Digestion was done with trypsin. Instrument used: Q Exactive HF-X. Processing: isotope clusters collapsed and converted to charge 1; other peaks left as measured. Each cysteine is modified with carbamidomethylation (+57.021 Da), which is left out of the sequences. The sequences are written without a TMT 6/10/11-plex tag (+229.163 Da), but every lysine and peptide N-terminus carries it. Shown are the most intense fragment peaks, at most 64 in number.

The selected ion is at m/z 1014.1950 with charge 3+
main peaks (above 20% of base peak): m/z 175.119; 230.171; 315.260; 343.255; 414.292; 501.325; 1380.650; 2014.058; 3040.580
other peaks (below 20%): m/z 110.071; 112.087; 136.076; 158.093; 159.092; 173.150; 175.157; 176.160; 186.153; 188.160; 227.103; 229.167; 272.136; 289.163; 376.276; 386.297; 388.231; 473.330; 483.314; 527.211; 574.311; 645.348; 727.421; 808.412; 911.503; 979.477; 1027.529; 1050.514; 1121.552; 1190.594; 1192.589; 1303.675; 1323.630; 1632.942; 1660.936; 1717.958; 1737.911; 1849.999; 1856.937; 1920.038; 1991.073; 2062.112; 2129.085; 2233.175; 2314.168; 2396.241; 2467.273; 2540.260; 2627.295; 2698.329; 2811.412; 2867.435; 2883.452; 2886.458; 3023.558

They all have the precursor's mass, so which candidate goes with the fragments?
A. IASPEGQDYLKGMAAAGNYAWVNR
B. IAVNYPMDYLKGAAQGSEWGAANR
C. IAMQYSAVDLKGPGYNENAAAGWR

A. Tally of matched b and y ions: 34 for A, 6 for B and 5 for C.

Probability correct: 99%
Interpreted peaks:
175.119 → y1
289.163 → y2
388.231 → y3
574.311 → y4
645.348 → y5
808.412 → y6
979.477 → y8
1050.514 → y9
1121.552 → y10
1192.589 → y11
1323.630 → y12
1380.650 → y13
1737.911 → y14
2014.058 → y16
2129.085 → y17
2314.168 → y19
2540.260 → y21
2627.295 → y22
2698.329 → y23
343.255 → b1
414.292 → b2
501.325 → b3
727.421 → b5
1027.529 → b8
1190.594 → b9
1303.675 → b10
1660.936 → b11
1717.958 → b12
1920.038 → b14
1991.073 → b15
2062.112 → b16
2233.175 → b18
2396.241 → b19
2467.273 → b20
158.093 → y1-NH3
272.136 → y2-NH3
483.314 → b3-H2O
315.260 → a1
386.297 → a2
473.330 → a3
1632.942 → a11
3040.580 → precursor
227.103 → PE internal
527.211 → PEGQD internal
112.087 → imm. R-NH3
136.076 → imm. Y
159.092 → imm. W
230.171 → whole tag